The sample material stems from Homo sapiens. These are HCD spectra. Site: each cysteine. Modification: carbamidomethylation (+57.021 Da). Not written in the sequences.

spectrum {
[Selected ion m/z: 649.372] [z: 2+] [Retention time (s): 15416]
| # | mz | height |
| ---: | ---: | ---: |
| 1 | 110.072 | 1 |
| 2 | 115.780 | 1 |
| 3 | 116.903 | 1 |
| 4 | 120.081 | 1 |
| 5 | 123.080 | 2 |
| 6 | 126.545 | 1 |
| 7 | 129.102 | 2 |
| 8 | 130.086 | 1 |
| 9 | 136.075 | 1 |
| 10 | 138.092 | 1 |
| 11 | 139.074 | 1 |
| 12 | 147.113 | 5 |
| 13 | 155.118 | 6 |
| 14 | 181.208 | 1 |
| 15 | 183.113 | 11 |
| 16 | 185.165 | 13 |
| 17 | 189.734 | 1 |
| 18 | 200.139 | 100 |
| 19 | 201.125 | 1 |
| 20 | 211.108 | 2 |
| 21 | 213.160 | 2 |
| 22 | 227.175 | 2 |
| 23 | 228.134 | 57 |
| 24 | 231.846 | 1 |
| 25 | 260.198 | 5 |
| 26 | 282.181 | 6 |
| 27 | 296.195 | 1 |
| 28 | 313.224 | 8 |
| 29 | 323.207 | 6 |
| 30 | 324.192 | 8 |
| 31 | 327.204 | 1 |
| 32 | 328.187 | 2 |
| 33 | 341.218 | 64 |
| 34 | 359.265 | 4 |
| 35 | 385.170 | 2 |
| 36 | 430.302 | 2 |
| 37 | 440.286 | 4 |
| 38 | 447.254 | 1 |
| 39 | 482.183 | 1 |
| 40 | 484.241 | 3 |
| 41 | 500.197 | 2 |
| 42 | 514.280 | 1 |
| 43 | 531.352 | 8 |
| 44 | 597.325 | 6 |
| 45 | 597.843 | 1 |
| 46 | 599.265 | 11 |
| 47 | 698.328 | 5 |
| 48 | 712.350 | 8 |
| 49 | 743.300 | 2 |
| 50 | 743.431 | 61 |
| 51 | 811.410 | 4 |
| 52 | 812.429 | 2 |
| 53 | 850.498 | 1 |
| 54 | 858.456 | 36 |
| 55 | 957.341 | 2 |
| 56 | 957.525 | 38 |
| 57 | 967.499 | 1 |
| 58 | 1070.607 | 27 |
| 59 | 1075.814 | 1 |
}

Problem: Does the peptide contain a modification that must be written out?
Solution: No, none to report.

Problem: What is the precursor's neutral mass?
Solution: M = (m/z − 1.00728) × 2 = 1296.729 Da.

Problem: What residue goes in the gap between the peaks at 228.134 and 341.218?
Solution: The gap equals 113.084 and corresponds to leucine or isoleucine (L/I), which has a residue mass of 113.084.

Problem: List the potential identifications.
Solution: NLLVDPDTAVLK, near certain, 99%

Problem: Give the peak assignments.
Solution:
* 129.102 = y1-H2O
* 130.086 = y1-NH3
* 147.113 = y1
* 185.165 = int. LV-CO
* 200.139 = a2
* 211.108 = b2-NH3
* 213.160 = int. LV
* 227.175 = int. LL
* 228.134 = b2
* 260.198 = y2
* 313.224 = a3
* 323.207 = b3-H2O
* 324.192 = b3-NH3
* 328.187 = int. LVD
* 341.218 = b3
* 359.265 = y3
* 385.170 = int. PDTA
* 430.302 = y4
* 440.286 = b4
* 484.241 = int. PDTAV
* 531.352 = y5
* 597.325 = int. PDTAVL
* 743.431 = y7
* 858.456 = y8
* 957.525 = y9
* 1070.607 = y10

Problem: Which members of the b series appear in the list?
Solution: b2, b3 and b4.

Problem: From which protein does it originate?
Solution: Glycogen synthase kinase-3 alpha (GSK3A, P49840), residues 249 to 260.